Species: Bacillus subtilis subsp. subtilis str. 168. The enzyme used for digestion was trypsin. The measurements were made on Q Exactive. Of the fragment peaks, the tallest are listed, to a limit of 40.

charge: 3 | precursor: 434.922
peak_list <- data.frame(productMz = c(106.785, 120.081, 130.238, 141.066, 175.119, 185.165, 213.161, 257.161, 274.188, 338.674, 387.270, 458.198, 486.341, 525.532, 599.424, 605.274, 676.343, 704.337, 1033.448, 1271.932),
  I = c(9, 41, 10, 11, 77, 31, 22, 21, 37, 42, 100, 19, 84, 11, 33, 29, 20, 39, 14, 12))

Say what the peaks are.
175.119 is y1, 274.188 is y2, 387.270 is y3, 486.341 is y4, 599.424 is y5, 458.198 is b4, 605.274 is b5, 704.337 is b6, 257.161 is y2-NH3, 676.343 is a6, 185.165 is int(VL-CO), 213.161 is int(VL), 120.081 is imm F

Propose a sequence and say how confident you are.
ADDRFVLVLVR
Conf.: 99%

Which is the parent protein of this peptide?
Proline--tRNA ligase (proS, O31755), residues 285 to 295.

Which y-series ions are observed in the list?
y1, y2, y3, y4 and y5.

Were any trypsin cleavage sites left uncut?
1 missed: after R4.

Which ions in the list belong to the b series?
b4, b5 and b6.